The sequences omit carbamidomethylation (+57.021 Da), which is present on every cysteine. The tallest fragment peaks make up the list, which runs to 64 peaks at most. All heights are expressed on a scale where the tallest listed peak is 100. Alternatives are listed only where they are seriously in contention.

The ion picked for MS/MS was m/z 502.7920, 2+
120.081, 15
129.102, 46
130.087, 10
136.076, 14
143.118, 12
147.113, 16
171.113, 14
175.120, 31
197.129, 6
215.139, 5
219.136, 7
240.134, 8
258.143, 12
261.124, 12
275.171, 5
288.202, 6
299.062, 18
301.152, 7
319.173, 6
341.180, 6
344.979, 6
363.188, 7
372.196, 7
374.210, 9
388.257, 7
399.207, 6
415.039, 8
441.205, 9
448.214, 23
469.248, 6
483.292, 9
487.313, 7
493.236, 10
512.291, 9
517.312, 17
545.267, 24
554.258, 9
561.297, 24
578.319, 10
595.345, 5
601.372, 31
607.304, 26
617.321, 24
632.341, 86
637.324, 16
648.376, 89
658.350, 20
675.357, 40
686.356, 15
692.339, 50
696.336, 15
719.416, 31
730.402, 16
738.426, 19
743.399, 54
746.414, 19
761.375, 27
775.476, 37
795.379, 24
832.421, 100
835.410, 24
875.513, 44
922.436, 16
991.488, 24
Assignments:
147.113	y1
275.171	y2
388.257	y3
648.376	y5
617.321	b5
730.402	b6
129.102	y1-H2O
130.087	y1-NH3
258.143	y2-NH3
136.076	imm(Y)
ID: [+27.9949]-SIKPYLQK - 40% or another sequence or form - 60%

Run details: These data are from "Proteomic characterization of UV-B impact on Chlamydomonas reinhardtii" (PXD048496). Taxonomy: Chlamydomonas reinhardtii. Recorded for this sample: material: cells, membrane-enriched pellet; treatment: control (UV-B blocked); time: 16 h; medium: High Salt Medium. Enzyme used for proteolysis: trypsin. Note that the instrument was Q Exactive HF.